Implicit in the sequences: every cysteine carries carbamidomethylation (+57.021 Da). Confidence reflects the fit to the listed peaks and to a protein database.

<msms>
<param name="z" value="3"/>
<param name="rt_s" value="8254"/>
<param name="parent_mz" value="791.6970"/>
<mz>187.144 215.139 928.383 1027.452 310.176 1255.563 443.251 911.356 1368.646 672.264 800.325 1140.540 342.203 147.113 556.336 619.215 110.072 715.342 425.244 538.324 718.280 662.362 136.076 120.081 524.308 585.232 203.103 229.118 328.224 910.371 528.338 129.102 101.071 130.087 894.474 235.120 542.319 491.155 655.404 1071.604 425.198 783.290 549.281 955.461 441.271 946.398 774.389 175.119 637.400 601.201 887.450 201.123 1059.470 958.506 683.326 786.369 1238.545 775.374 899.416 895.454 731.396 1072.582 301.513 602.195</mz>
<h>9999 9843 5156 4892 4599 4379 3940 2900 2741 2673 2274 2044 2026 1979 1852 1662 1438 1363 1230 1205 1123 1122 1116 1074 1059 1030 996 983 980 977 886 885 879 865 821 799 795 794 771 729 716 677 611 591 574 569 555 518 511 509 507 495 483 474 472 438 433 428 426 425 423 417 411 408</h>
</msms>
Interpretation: NDPHLCDFIETHYLDEQVK
P(correct): 60%
Other possibilities: none
Precursor neutral mass: 2372.069 Da
Assigned peaks: 101.071 -> imm Q | 110.072 -> imm H | 120.081 -> imm F | 129.102 -> y1-H2O | 130.087 -> y1-NH3 | 136.076 -> imm Y | 147.113 -> y1 | 715.342 -> y17³⁺ | 731.396 -> y6 | 894.474 -> y7 | 955.461 -> y15²⁺

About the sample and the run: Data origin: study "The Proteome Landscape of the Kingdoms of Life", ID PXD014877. The sample: organism: Gallus gallus; fraction: high-pH fraction 7. Enzyme used for proteolysis: trypsin. Acquisition details: instrument Q Exactive, fragmentation HCD.